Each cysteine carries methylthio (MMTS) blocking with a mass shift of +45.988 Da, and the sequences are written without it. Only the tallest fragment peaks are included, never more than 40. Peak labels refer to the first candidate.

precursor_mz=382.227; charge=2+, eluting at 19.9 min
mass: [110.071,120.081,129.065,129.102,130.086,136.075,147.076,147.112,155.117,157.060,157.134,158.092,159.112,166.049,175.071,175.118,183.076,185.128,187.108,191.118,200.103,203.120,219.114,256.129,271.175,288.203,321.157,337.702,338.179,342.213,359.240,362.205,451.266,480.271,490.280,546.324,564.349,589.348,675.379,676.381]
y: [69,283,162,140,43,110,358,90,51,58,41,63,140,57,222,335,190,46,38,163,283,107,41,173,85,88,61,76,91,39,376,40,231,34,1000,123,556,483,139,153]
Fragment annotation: 175.118 y1 +R, 338.179 y2 +Y, 451.266 y3 +L, 564.349 y4 +I, 200.103 b3 +AAG, 158.092 y1-NH3, 321.157 y2-NH3, 675.379 y6-NH3, 136.075 imm Y
Possible peptides: {"AAGILYR": 0.90}
Elemental formula: C35H58N10O9; Calculated mass: 762.4388 Da; Backbone bonds with an ion: 4 of 6; Observed mass: 762.439 Da; Order not shown by the fragments: A1-G3

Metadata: Protease used: trypsin. The spectra come from Orbitrap Exploris 480, and fragmentation was by HCD.